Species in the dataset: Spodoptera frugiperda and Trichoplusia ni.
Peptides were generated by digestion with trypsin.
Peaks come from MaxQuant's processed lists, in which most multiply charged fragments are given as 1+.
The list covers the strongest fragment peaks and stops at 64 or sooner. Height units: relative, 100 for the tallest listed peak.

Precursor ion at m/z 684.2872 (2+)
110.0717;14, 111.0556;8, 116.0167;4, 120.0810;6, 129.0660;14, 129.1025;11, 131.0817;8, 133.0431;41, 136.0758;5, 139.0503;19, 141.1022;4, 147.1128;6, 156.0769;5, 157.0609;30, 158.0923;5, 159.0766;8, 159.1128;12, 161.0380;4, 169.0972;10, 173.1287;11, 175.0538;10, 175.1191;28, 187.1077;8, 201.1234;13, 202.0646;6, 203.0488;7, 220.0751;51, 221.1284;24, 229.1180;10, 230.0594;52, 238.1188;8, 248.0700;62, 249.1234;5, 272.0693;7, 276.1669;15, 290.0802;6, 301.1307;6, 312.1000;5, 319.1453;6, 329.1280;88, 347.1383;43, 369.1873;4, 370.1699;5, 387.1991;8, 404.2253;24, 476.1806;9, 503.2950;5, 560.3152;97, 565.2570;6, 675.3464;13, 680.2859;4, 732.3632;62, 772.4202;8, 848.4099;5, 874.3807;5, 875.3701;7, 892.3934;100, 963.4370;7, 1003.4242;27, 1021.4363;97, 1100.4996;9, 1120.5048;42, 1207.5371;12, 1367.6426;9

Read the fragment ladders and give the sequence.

Neutral precursor mass: 1366.560 Da, from m/z 684.2872 at charge 2+.

Stepping through the y ions from the C-terminus, beginning from water plus a proton (19.018):
y1 175.1191: +156.1013 = R
y2 276.1669: +101.0478 = T
y3 404.2253: +128.0584 = Q
y4 503.2950: +99.0697 = V
y5 560.3152: +57.0202 = G
y6 675.3464: +115.0312 = D
y7 732.3632: +57.0168 = G
y8 892.3934: +160.0302 = C(+57.02)
y9 1021.4363: +129.0429 = E
y10 1120.5048: +99.0685 = V
y11 1207.5371: +87.0323 = S
Whole peptide (MH+) minus the last y ion: 160.03 = C(+57.02)

b series, N-terminal end first, starting from the mass of a proton (1.007):
b2 248.0700: +247.0627 = a gap that fits C(+57.02) + S (order open)
b3 347.1383: +99.0683 = V
b4 476.1806: +129.0423 = E

The match is the peptide C(+57.02)SVEC(+57.02)GDGVQTR. Its calculated mass is 1366.561 Da.

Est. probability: 0.99
Assignments:
a1 133.0431
y1-NH3 158.0923
SV-CO internal 159.1128
SV-H2O internal 169.0972
y1 175.1191
SV internal 187.1077
VE-CO internal 201.1234
a2 220.0751
VE internal 229.1180
b2-H2O 230.0594
b2 248.0700
EC(+57.02)-H2O internal 272.0693
y2 276.1669
EC(+57.02) internal 290.0802
a3 319.1453
b3-H2O 329.1280
b3 347.1383
y3-NH3 387.1991
y3 404.2253
b4 476.1806
y4 503.2950
y5 560.3152
y6 675.3464
y7 732.3632
y8-H2O 874.3807
y8-NH3 875.3701
y8 892.3934
y9-H2O 1003.4242
y9 1021.4363
y10 1120.5048
y11 1207.5371